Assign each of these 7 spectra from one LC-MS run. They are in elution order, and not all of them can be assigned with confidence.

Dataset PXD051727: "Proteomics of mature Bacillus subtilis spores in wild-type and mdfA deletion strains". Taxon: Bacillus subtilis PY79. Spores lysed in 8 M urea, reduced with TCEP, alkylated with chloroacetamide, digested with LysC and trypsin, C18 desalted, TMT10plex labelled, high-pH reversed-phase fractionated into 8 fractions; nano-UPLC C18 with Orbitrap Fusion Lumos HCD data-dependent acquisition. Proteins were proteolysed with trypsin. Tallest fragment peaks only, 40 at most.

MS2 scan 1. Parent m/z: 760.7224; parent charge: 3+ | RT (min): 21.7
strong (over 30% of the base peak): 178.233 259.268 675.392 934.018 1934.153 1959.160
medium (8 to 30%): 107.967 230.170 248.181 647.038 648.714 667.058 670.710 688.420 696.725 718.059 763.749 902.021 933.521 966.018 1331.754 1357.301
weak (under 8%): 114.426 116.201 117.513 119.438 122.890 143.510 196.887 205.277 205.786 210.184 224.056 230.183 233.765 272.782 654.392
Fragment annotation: -
Candidates: no peptide assigned
Observed mass: 2279.145 Da

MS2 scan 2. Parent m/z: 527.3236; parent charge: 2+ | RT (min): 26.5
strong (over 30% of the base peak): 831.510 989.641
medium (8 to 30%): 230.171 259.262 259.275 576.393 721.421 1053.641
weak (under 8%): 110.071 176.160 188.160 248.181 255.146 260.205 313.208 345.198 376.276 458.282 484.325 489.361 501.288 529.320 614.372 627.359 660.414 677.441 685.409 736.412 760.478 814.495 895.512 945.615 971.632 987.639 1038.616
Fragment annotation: -
Candidates: unassigned
Observed mass: 1052.633 Da

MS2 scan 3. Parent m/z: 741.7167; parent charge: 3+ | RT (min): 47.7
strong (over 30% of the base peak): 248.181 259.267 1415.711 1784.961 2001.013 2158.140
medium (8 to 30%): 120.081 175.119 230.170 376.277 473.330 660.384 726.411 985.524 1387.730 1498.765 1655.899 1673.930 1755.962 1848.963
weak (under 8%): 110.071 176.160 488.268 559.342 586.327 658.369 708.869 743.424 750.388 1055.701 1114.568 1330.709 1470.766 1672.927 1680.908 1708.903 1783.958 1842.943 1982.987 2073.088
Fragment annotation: -
Candidates: unidentified
Observed mass: 2222.128 Da

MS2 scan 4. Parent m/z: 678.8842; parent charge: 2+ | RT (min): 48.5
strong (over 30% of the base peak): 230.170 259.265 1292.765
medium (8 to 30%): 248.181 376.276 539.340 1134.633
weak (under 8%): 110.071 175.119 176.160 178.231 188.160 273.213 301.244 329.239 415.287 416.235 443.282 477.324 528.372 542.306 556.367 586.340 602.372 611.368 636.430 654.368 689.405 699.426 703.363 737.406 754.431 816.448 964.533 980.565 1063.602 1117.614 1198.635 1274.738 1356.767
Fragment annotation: 376.276 is y1 | 477.324 is y2 | 980.565 is y6 | 703.363 is b4-CH4SO | 816.448 is b5-CH4SO | 1356.767 is precursor | 230.170 is intact tag
Candidates:
- (+229.16)-M(+15.99)NFELTK(+229.16) 0.50
Observed mass: 1355.754 Da

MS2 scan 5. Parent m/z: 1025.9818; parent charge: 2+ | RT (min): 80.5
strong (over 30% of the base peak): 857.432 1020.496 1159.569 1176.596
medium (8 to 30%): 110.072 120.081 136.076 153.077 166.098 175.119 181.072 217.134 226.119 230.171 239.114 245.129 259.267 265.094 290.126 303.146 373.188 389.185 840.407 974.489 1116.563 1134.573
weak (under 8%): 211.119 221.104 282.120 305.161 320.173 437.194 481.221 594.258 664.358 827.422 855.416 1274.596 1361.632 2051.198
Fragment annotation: -
Candidates: unassigned
Observed mass: 2049.949 Da

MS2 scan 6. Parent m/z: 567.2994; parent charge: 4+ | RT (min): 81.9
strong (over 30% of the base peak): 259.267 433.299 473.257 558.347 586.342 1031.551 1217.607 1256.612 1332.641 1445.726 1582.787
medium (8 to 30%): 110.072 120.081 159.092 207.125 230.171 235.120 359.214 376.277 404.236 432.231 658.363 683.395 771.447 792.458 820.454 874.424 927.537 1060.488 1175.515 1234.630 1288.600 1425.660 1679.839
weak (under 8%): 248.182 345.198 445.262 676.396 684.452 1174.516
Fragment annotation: -
Candidates: no reliable match
Observed mass: 2265.168 Da

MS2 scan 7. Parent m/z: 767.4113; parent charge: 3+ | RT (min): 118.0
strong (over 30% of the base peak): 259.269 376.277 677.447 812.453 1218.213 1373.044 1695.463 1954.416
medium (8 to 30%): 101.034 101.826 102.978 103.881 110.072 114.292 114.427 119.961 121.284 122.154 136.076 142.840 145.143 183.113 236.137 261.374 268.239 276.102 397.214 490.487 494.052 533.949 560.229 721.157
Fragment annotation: -
Candidates: no reliable match
Observed mass: 2299.212 Da